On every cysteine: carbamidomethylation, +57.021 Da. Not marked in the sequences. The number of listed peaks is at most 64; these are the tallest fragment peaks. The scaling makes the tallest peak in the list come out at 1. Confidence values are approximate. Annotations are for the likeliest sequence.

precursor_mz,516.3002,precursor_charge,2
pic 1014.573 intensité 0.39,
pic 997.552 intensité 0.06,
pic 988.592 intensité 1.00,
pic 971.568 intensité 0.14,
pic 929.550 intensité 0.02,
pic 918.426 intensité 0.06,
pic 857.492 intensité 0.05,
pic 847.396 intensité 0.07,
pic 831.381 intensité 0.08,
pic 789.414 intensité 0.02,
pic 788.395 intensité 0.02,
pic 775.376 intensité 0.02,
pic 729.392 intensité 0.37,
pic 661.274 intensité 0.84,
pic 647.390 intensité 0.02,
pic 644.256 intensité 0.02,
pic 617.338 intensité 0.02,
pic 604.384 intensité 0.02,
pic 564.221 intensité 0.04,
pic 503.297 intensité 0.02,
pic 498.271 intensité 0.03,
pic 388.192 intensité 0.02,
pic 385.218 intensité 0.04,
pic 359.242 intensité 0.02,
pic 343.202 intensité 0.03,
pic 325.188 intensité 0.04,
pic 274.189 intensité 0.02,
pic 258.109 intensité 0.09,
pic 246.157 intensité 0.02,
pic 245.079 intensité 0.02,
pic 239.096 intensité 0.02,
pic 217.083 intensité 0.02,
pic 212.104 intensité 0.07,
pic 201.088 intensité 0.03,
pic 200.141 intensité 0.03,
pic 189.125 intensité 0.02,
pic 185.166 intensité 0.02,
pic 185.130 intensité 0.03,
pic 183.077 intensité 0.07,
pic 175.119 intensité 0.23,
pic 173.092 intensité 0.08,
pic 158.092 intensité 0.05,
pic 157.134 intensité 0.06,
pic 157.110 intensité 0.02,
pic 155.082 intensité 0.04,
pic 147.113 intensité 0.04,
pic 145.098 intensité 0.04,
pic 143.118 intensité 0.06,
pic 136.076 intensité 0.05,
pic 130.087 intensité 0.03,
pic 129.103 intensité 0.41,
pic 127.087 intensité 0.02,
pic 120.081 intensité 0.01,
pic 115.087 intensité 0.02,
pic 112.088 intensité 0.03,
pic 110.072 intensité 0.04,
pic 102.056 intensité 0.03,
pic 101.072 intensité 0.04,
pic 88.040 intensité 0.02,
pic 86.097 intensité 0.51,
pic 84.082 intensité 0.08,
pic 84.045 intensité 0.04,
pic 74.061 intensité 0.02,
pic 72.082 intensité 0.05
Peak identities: nothing assigned
Possible peptides: unidentified
Neutral mass: 1030.586 Da

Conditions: The biological material was derived from Enterobacter cloacae. Recorded for this sample: strain: ATCC 23355; material: cell lysate; extract: streptavidin enrichment of click-labelled proteins. Protease used: trypsin. Spectra from Q Exactive Plus. Where isotope peaks gave a fragment's charge, it was converted to its singly charged m/z.